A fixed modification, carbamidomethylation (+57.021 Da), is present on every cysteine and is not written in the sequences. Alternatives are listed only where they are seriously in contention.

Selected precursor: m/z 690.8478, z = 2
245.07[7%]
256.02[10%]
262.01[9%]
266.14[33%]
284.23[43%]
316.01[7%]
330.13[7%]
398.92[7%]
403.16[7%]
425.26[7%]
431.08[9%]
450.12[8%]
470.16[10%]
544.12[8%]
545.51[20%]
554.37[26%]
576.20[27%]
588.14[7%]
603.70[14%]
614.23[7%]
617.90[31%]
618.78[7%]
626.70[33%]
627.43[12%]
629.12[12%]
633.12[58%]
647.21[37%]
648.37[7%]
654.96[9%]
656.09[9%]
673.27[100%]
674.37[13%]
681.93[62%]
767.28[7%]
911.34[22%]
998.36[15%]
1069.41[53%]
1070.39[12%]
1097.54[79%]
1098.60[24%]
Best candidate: GSEPSRPAESVHK, secure
PTMs: none
Mass error: +1.2 ppm
Backbone bonds with an ion: 6 of 12
From protein: Polyketide synthase PksL (pksL, Q05470)
Location: 973-985
Taxon: Bacillus subtilis
Stretches of unproven order: G1-E3, P4-R6, P7-E9
Matched peaks: {"284.23": "y(2)+", "470.16": "y(4)+", "767.28": "y(7)+", "554.37": "y(10)++", "614.23": "b(6)+", "911.34": "b(9)+", "998.36": "b(10)+", "1097.54": "b(11)+", "617.90": "b(12)++", "266.14": "y(2)-H2O+", "545.51": "y(10)-H2O++", "256.02": "b(3)-H2O+", "681.93": "prec-H2O++", "1098.60": "b(11)+ M+1"}

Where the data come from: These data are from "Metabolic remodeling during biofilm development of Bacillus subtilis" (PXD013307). Sample source (organism): Bacillus subtilis subsp. subtilis NCIB 3610 = ATCC 6051 = DSM 10. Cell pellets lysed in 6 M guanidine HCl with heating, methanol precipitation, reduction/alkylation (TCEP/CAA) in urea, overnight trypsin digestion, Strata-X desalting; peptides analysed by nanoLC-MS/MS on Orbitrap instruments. The sample: strain: NCIB 3610; material: pellicle biofilm cells; time: 28 h. The proteins were cleaved with trypsin. Fragmentation was done with HCD. Fragment m/z values are accurate only to about 0.5.